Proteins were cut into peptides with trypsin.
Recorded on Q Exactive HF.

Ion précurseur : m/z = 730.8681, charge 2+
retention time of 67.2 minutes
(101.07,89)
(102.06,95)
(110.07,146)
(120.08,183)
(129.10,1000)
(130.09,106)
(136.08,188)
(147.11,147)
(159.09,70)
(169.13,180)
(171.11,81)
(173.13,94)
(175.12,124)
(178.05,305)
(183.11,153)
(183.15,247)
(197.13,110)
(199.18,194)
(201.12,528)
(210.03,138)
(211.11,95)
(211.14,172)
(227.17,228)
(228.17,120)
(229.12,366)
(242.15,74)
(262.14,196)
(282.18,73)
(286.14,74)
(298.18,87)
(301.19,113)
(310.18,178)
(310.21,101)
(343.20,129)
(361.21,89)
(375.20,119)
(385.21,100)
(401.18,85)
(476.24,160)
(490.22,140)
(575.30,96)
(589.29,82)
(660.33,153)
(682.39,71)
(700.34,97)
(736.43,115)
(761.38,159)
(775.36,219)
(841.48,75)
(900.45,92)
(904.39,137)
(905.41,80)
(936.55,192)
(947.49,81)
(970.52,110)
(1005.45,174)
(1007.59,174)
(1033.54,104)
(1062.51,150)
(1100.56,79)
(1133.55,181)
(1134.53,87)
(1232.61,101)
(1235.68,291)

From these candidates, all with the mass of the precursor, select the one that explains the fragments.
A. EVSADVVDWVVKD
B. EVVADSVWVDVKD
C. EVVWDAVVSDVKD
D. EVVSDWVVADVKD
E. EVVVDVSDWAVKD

Answer: B

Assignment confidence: 0.99
Peak assignments:
a1+	102.06
Imm-W	159.09
a2+	201.12
b2-H2O+	211.11
b2+	229.12
y2+	262.14
int(VAD)	286.14
b3-H2O+	310.18
y3-H2O+	343.20
y3+	361.21
int(VVAD)	385.21
int(WVD)	401.18
y4+	476.24
y5+	575.30
b7+	700.34
y6+	761.38
y8+	947.49
y9+	1062.51
y10+	1133.55
y11+	1232.61